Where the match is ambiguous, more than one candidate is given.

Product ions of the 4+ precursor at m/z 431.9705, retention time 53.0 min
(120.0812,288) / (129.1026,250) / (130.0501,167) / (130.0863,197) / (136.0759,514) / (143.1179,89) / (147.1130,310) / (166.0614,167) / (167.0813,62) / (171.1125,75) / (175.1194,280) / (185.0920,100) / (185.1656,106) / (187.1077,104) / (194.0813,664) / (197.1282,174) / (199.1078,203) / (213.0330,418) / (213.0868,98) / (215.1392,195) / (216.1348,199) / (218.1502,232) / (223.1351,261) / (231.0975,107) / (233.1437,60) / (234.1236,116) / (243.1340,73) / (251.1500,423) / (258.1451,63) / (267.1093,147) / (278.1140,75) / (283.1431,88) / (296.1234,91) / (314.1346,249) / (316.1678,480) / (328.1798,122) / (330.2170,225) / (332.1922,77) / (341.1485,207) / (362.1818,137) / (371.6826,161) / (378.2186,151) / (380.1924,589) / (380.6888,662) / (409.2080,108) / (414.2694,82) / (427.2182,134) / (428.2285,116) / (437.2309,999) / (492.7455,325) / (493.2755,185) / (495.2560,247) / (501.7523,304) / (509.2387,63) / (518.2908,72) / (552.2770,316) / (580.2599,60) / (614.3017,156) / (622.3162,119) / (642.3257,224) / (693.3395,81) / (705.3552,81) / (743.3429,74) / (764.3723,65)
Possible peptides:
- IHELETELEGENRR - 99%
Elemental formula: C71H117N23O27
Explained intensity: 46%
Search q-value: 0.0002
Organism: Caenorhabditis elegans
Measured neutral mass: 1723.853 Da
Peak identities: 175.12 (y(1)+), 223.14 (y(3)++), 316.17 (y(5)++), 380.69 (y(6)++), 437.23 (y(7)++), 501.75 (y(8)++), 552.28 (y(9)++), 251.15 (b(2)+), 380.19 (b(3)+), 493.28 (b(4)+), 622.32 (b(5)+), 614.30 (y(5)-NH3+), 743.34 (y(6)-NH3+), 371.68 (y(6)-H2O++), 492.75 (y(8)-H2O++), 705.36 (b(6)-H2O+), 213.09 (int. ET-H2O), 215.14 (int. EL-CO), 231.10 (int. ET), 243.13 (int. EL), 267.11 (int. HE), 509.24 (int. HELE)

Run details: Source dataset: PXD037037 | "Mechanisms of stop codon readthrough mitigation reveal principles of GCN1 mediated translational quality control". The study covers Caenorhabditis elegans and Homo sapiens. The proteins underwent trypsin digestion. Instrument = Q Exactive HF; fragmentation = HCD.